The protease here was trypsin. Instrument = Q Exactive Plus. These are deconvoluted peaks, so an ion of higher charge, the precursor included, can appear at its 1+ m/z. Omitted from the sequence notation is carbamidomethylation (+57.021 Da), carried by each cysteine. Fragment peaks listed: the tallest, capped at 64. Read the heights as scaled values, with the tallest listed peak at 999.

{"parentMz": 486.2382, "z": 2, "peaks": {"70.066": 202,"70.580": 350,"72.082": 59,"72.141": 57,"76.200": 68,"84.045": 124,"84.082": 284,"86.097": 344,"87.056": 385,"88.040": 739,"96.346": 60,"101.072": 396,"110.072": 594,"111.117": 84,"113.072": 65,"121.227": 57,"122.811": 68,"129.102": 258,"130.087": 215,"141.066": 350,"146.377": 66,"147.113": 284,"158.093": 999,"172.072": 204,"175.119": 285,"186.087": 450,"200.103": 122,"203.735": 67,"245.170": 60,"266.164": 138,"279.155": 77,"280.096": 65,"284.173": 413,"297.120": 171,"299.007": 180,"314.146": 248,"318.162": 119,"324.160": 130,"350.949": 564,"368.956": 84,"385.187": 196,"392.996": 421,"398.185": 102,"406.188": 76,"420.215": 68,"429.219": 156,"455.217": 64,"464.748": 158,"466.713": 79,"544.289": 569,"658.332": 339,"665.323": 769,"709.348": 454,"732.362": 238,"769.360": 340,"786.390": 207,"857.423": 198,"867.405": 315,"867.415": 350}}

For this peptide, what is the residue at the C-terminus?
That is lysine (K).

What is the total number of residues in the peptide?
It has 8 residues.

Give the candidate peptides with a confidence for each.
NAQNPYHK (confidence 99%)

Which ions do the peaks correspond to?
158.093 a2+; 110.072 immonium H; 544.289 y4+; 186.087 b2+; 284.173 y2+; 101.072 immonium Q; 87.056 a1+; 769.360 y6-NH3+; 658.332 y5+; 84.082 immonium K-NH3; 147.113 y1+; 129.102 y1-H2O+; 314.146 b3+; 130.087 y1-NH3+; 786.390 y6+; 70.066 immonium P; 857.423 y7+; 385.187 y6-NH3++; 297.120 b3-NH3+; 429.219 y7++; 266.164 y2-H2O+; 84.045 immonium Q-NH3; 200.103 internal-AQ; 398.185 internal-PYH

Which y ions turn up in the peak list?
y1, y2, y4, y5, y6 and y7.

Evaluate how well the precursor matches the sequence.
The mass error is -0.2 ppm, as the calculated m/z is 486.2383.